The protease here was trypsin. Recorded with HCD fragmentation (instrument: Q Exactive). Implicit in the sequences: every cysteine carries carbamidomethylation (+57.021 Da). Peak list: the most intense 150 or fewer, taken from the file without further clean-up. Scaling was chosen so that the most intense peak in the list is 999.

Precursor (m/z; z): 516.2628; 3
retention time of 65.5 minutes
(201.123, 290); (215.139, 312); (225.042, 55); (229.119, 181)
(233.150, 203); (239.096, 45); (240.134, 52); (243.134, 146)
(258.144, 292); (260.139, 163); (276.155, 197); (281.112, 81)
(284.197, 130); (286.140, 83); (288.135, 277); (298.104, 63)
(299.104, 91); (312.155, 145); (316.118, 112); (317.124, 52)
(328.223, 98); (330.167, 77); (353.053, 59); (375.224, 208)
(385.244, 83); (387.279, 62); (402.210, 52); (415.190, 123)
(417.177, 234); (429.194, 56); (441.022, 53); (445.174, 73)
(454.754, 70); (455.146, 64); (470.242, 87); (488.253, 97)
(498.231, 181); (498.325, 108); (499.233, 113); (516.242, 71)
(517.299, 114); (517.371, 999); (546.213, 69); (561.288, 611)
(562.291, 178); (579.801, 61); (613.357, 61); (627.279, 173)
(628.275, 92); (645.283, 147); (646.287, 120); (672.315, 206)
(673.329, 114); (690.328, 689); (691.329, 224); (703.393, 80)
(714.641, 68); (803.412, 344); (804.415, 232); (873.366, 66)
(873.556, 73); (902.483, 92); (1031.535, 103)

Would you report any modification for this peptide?
The answer is no.

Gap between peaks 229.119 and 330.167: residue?
Observed 101.048, residue mass 101.048, matched to threonine (T).

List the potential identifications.
1) EVTWEVLEGEVEK | 0.99

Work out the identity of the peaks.
a2 at 201.123, LE-CO internal at 215.139, b2 at 229.119, LE internal at 243.134, y2-H2O at 258.144, TW-CO internal at 260.139, y2 at 276.155, GEV internal at 286.140, TW internal at 288.135, b3-H2O at 312.155, b3 at 330.167, y3 at 375.224, y7^2 at 402.210, TWE internal at 417.177, b4-H2O at 498.231, b4-H2O M+1 at 499.233, VTWE internal at 516.242, y5 at 561.288, y5 M+1 at 562.291, b5-H2O at 627.279, b5 at 645.283, b5 M+1 at 646.287, y6-H2O at 672.315, y6 at 690.328, y6 M+1 at 691.329, y7 at 803.412, y7 M+1 at 804.415, y8 at 902.483, y9 at 1031.535

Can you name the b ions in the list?
b2, b3 and b5.

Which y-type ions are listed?
y2, y3, y5, y6, y7, y8 and y9.